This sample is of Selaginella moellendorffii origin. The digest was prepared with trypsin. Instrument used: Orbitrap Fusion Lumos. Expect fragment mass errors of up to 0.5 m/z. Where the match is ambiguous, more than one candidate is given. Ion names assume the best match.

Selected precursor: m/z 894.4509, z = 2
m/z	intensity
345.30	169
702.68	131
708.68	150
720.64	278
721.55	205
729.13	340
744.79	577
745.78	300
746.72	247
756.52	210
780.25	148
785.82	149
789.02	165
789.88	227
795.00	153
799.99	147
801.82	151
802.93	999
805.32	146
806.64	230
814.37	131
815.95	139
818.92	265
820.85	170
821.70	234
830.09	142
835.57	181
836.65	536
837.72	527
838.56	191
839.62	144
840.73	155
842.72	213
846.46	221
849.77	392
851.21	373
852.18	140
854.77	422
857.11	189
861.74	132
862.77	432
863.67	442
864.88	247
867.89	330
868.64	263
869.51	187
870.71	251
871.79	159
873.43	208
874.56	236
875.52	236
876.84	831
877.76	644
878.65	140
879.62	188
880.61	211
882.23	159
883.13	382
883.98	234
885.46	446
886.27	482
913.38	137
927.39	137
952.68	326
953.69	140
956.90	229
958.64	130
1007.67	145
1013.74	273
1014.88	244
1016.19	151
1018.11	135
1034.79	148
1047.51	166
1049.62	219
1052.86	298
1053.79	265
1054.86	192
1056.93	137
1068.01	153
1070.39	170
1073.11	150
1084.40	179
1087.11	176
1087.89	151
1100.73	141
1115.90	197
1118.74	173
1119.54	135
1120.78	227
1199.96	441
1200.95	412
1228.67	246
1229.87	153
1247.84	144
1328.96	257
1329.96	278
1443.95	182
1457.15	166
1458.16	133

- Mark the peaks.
  345.30: y3, 836.65: y7, 1052.86: y9, 1199.96: y10, 1328.96: y11, 1457.15: y12, 729.13: y12++, 851.21: y14++, 952.68: b8, 1115.90: b9, 1228.67: b10, 1443.95: b12, 708.68: a6, 885.46: precursor-H2O++, 953.69: b8 iso1, 1200.95: y10 iso1, 1229.87: b10 iso1, 1458.16: y12 iso1

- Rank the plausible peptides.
  SPFQEFTDYLSKPTK
P(correct): 98%

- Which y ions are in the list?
  y3, y7, y9, y10, y11, y12 and y14.

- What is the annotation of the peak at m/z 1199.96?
  For m/z 1199.96, the assignment is y10: the last 10 residues (FTDYLSKPTK), charge 1+.